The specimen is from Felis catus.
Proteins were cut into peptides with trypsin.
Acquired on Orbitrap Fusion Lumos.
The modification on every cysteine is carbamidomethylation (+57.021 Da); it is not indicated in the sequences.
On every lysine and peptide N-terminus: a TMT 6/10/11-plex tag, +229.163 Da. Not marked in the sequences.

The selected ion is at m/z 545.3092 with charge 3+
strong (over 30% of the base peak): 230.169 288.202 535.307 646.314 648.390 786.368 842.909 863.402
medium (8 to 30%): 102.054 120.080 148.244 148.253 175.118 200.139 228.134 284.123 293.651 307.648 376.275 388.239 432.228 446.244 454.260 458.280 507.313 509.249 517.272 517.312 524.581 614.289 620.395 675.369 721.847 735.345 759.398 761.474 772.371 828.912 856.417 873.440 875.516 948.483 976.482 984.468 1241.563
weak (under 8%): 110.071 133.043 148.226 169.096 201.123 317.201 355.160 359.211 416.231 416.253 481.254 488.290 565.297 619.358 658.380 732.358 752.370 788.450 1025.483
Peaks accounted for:
mz,ion
102.054,immonium E
120.080,immonium F
175.118,y1
200.139,int(IN-CO)
228.134,int(IN)
230.169,whole tag
288.202,y2
388.239,b2
416.231,y11+++
507.313,a3
517.272,y5
535.307,b3
620.395,a4
646.314,y6
648.390,b4
759.398,y7
761.474,b5
856.417,y8-NH3
873.440,y8
875.516,b6
Peptide: GTFLINLEGGDIR (almost certain, 99%)
PTMs: only the fixed ones
Error: +1.2 ppm
Explained intensity: 49%
Bonds covered: 9 of 12
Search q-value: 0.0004
Protein match: isoleucine--tRNA ligase (IARS2, A0ABI7W322)
Stretches of unproven order: G1-T2, G9-D11